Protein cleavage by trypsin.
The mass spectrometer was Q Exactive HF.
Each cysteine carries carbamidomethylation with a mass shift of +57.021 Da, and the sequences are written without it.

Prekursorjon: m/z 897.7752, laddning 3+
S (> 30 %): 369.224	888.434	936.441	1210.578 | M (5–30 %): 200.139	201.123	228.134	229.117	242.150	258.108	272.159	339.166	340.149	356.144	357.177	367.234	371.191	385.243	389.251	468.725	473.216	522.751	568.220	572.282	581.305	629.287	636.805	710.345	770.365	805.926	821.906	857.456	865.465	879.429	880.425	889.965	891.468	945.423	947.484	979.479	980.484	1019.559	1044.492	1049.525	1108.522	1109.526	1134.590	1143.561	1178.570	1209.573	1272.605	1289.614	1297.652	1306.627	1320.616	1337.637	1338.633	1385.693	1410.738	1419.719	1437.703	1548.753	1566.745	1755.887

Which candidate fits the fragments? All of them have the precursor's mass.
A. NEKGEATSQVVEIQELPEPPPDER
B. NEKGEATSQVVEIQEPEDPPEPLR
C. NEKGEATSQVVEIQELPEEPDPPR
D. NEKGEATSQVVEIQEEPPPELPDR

Candidate C, NEKGEATSQVVEIQELPEEPDPPR.

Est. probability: 99%
Annotated peaks:
internal QV-28: 200.139
internal VE-28: 201.123
internal QV: 228.134
internal VE: 229.117
internal IQ: 242.150
internal QE: 258.108
internal PEE: 356.144
y3: 369.224
internal EIQ: 371.191
y8^2+: 468.725
b9^2+: 473.216
b10^2+: 522.751
internal PEEPD: 568.220
b11^2+: 572.282
y5: 581.305
b6: 629.287
b12^2+: 636.805
y6: 710.345
b15^2+: 821.906
y8: 936.441
b9: 945.423
b10: 1044.492
y9: 1049.525
b11: 1143.561
y10: 1178.570
b22^2+: 1210.578
b12: 1272.605
y11-17: 1289.614
y11: 1306.627
b13: 1385.693
y12: 1419.719
y13: 1548.753
b16: 1755.887
Probable co-eluting peptide: IASLLYDKGANVNFAAK (2+, m/z 897.99): b3 272.159, b4 385.243, y9 891.468, y10 1019.559, y11 1134.590, y12 1297.652, y13 1410.738